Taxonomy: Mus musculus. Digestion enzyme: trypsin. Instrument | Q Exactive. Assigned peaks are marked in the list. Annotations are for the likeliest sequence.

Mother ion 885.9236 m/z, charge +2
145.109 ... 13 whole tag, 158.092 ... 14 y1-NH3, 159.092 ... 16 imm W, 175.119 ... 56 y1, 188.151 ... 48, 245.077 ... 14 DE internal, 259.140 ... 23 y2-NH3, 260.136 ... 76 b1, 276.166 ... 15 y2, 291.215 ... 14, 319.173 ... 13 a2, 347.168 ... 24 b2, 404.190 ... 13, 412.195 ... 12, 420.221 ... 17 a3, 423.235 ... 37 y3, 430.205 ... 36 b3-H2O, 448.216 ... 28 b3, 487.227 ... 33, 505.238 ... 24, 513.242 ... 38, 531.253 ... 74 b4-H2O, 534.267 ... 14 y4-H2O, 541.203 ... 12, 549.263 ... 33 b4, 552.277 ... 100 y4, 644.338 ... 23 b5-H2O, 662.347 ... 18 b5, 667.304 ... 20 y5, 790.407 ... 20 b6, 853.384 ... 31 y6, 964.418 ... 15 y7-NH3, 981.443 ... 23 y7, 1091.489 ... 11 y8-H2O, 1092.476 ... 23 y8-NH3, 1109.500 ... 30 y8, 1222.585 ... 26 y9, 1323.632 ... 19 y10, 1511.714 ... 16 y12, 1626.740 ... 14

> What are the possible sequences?
1. [iTRAQ4plex]-DSTTLQQWDEFTR (99%)